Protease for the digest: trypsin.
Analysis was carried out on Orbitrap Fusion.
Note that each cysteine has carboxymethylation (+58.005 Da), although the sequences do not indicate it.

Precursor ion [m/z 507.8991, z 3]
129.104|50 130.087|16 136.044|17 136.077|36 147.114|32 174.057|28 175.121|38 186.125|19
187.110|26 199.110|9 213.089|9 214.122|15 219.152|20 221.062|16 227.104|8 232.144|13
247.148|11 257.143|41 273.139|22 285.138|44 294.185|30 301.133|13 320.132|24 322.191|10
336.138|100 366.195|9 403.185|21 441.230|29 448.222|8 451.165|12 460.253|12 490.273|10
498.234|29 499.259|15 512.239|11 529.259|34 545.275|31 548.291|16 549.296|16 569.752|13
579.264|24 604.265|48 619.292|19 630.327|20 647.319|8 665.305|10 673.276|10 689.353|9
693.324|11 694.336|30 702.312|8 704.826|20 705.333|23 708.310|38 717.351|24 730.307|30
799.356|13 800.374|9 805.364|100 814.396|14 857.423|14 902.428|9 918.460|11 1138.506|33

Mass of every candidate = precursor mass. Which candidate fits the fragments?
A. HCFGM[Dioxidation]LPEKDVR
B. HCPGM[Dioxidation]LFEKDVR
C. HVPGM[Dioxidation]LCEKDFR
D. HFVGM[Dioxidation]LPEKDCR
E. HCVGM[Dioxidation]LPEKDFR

HFVGM[Dioxidation]LPEKDCR, option D. For the b and y ions, the match counts are 1 for A, 1 for B, 2 for C, 15 for D and 2 for E.

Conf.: probable
Identified fragments: 175.121 = y(1), 199.110 = internal PE-28, 219.152 = internal FV-28, 221.062 = internal GM[Dioxidation], 227.104 = internal PE, 247.148 = internal FV, 257.143 = a(2), 285.138 = b(2), 320.132 = internal VGM[Dioxidation], 336.138 = y(2), 366.195 = b(3)-18, 403.185 = y(6)(2+), 441.230 = b(4), 451.165 = y(3), 569.752 = y(9)(2+), 579.264 = y(4), 604.265 = b(5), 619.292 = y(10)(2+), 689.353 = a(6), 708.310 = y(5), 717.351 = b(6), 805.364 = y(6), 814.396 = b(7), 1138.506 = y(9)